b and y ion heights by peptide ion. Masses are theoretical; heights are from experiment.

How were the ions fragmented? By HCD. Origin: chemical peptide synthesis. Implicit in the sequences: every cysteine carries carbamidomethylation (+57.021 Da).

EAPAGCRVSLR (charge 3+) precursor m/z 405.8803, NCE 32
459.751, 100 "y8(2+)"
508.277, 61 "y9(2+)"
424.232, 41 "y7(2+)"
175.119, 24 "y1"
375.235, 6 "y3"
474.303, 5 "y4"
395.721, 3 "y6(2+)"
298.140, 2 "b3"
288.203, 1 "y2"
543.795, 1 "y10(2+)"
315.706, 1 "y5(2+)"
201.087, 1 "b2"

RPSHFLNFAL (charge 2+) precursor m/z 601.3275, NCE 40
478.252, 100 "b4"
426.727, 87 "b7(2+)"
313.164, 66 "b5(2+)"
625.320, 46 "b5"
852.448, 41 "b7"
369.706, 30 "b6(2+)"
738.405, 20 "b6"
132.102, 11 "y1"
500.262, 9 "b8(2+)"
203.139, 7 "y2"
254.161, 7 "b2"
341.193, 4 "b3"
999.516, 3 "b8"
350.207, 1 "y3"

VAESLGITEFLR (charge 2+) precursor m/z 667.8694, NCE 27
835.467, 100 "y7"
665.362, 41 "y5"
1035.583, 31 "y9"
171.113, 26 "b2"
1164.626, 21 "y10"
948.551, 20 "y8"
778.446, 16 "y6"
300.155, 11 "b3"
387.187, 9 "b4"
500.271, 8 "b5"
564.314, 8 "y4"
1235.663, 6 "y11"
435.271, 5 "y3"
582.817, 5 "y10(2+)"
557.293, 4 "b6"
175.119, 4 "y1"
288.203, 3 "y2"
670.377, 2 "b7"
618.335, 2 "y11(2+)"
474.779, 2 "y8(2+)"
518.295, 1 "y9(2+)"
1047.536, 1 "b10"
771.425, 1 "b8"
418.237, 1 "y7(2+)"

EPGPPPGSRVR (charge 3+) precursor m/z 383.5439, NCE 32
384.727, 100 "y7(2+)"
336.201, 64 "y6(2+)"
461.764, 55 "y9(2+)"
671.395, 27 "y6"
768.448, 23 "y7"
433.254, 13 "y8(2+)"
175.119, 11 "y1"
274.187, 10 "y2"
574.342, 4 "y5"
287.675, 3 "y5(2+)"
510.291, 1 "y10(2+)"
517.320, 1 "y4"
227.103, 1 "b2"
259.164, 1 "y4(2+)"
430.288, 1 "y3"

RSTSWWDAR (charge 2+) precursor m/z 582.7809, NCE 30
246.156, 100 "y2"
919.406, 76 "b7"
175.119, 6 "y1"
1008.453, 5 "y8"
804.379, 3 "b6"
618.299, 3 "b5"
990.443, 3 "b8"
921.421, 2 "y7"
820.374, 1 "y6"
733.342, 1 "y5"
547.262, 1 "y4"
432.220, 1 "b4"
361.183, 1 "y3"
244.140, 1 "b2"
460.206, 1 "b7(2+)"
345.188, 1 "b3"

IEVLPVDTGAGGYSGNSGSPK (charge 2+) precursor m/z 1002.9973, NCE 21
342.202, 100 "b3"
775.858, 96 "y17(2+)"
1550.708, 56 "y17"
455.286, 45 "b4"
832.400, 28 "y18(2+)"
243.134, 26 "b2"
1010.454, 12 "y11"
244.166, 11 "y2"
1354.587, 10 "y15"
1138.512, 10 "y13"
1239.560, 8 "y14"
733.348, 7 "y8"
651.408, 7 "b6"
881.934, 7 "y19(2+)"
995.541, 6 "b10"
867.482, 6 "b8"
766.435, 5 "b7"
953.432, 5 "y10"
1081.491, 4 "y12"
552.339, 4 "b5"
646.315, 3 "y7"
475.251, 3 "y5"
1453.655, 3 "y16"
896.411, 2 "y9"
1663.792, 2 "y18"
388.219, 2 "y4"
331.198, 2 "y3"
924.504, 2 "b9"
1272.647, 2 "b13"
1762.861, 2 "y19"
1052.562, 2 "b11"
1761.829, 1 "b19"
589.294, 1 "y6"
1109.584, 1 "b12"
946.455, 1 "y20(2+)"
1359.679, 1 "b14"
1530.743, 1 "b16"
677.797, 1 "y15(2+)"
1617.776, 1 "b17"
147.113, 1 "y1"

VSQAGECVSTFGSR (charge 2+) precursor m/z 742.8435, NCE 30
1099.484, 100 "y10"
654.321, 85 "y6"
1170.521, 69 "y11"
913.420, 56 "y8"
753.389, 42 "y7"
175.119, 35 "y1"
319.172, 31 "y3"
1042.462, 28 "y9"
187.108, 27 "b2"
315.166, 25 "b3"
386.203, 20 "b4"
567.289, 18 "y5"
466.241, 18 "y4"
572.267, 9 "b6"
443.225, 7 "b5"

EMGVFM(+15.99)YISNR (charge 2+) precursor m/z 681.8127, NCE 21
946.445, 100 "y7"
376.194, 56 "y3"
799.377, 40 "y6"
652.341, 35 "y5"
473.726, 34 "y7(2+)"
1102.535, 33 "y9"
551.771, 26 "y9(2+)"
417.180, 20 "b4"
489.278, 19 "y4"
318.112, 17 "b3"
289.162, 13 "y2"
261.090, 13 "b2"
523.260, 9 "y8(2+)"
175.119, 7 "y1"
564.249, 5 "b5"
874.347, 5 "b7"
711.284, 4 "b6"

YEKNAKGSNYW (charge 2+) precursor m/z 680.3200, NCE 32
205.097, 100 "y1"
939.432, 72 "y8"
368.160, 67 "y2"
293.113, 61 "b2"
1067.527, 61 "y9"
534.267, 52 "y9(2+)"
992.480, 50 "b9"
754.352, 40 "y6"
825.389, 39 "y7"
606.288, 38 "b5"
578.275, 38 "b10(2+)"
535.251, 36 "b4"
1155.543, 26 "b10"
734.383, 21 "b6"
496.743, 20 "b9(2+)"
598.788, 15 "y10(2+)"
878.437, 14 "b8"
421.208, 10 "b3"
439.722, 8 "b8(2+)"
791.405, 8 "b7"
626.257, 6 "y5"
1196.569, 5 "y10"
482.203, 4 "y3"

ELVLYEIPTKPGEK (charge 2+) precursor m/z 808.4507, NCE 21
756.425, 100 "y7"
747.392, 37 "b6"
342.202, 36 "b3"
1161.615, 36 "y10"
637.853, 35 "y11(2+)"
998.552, 33 "y9"
860.476, 32 "b7"
430.230, 28 "y4"
687.387, 28 "y12(2+)"
869.509, 26 "y8"
455.286, 20 "b4"
243.134, 20 "b2"
1274.699, 17 "y11"
618.350, 14 "b5"
581.311, 7 "y10(2+)"
147.113, 4 "y1"
743.929, 4 "y13(2+)"
1469.789, 3 "b13"
1186.672, 3 "b10"
558.325, 3 "y5"
735.398, 2 "b13(2+)"
1373.767, 2 "y12"
659.372, 2 "y6"
1058.577, 1 "b9"
276.155, 1 "y2"

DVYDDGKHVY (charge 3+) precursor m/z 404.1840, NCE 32
182.081, 100 "y1"
418.208, 25 "y3"
833.379, 24 "y7"
417.193, 19 "y7(2+)"
718.352, 13 "y6"
603.325, 8 "y5"
215.103, 8 "b2"
498.725, 8 "y8(2+)"
281.150, 7 "y2"
302.166, 5 "y5(2+)"

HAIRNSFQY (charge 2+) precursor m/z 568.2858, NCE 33
182.081, 100 "y1"
998.505, 56 "y8"
477.749, 55 "b8(2+)"
209.103, 45 "b2"
927.468, 44 "y7"
826.432, 41 "b7"
413.720, 24 "b7(2+)"
340.185, 21 "b6(2+)"
954.490, 16 "b8"
679.363, 12 "b6"
814.384, 9 "y6"
310.140, 5 "y2"
322.187, 4 "b3"
592.331, 3 "b5"

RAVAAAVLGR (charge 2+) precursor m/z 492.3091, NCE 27
639.394, 100 "b7"
827.510, 96 "y9"
175.119, 88 "y1"
809.499, 60 "b9"
540.325, 44 "b6"
752.478, 44 "b8"
756.473, 27 "y8"
657.404, 23 "y7"
586.367, 16 "y6"
320.200, 13 "b7(2+)"
515.330, 12 "y5"
232.140, 12 "y2"
228.146, 12 "b2"
469.288, 9 "b5"
376.742, 8 "b8(2+)"
345.224, 8 "y3"
327.214, 6 "b3"
398.251, 5 "b4"
444.293, 5 "y4"